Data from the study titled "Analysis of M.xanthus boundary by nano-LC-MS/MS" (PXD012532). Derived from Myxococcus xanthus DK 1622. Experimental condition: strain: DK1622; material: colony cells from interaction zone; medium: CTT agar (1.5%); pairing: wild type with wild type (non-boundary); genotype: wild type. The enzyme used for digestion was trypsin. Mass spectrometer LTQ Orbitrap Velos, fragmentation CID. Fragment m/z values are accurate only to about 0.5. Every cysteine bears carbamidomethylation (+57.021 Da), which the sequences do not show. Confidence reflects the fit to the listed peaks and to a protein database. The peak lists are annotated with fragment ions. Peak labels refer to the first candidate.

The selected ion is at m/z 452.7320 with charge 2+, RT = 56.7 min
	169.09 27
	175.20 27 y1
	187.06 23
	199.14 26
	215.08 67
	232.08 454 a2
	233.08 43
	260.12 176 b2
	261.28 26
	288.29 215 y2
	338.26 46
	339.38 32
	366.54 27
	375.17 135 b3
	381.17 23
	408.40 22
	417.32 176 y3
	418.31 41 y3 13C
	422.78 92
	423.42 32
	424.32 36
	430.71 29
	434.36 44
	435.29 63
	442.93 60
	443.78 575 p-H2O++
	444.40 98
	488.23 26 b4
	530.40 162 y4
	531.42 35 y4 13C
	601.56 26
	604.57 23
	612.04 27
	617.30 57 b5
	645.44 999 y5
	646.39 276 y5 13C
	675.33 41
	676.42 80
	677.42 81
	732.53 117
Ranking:
- CVDLELR - secure
Mods: only the fixed ones; Elemental formula: C37H65N11O13S; Calculated monoisotopic mass: 903.4484 Da; Protein: Tetratricopeptide repeat protein (MXAN_0945, Q1DDR7); Precursor neutral mass: 903.449 Da; Residues whose order the peaks leave open: C1-V2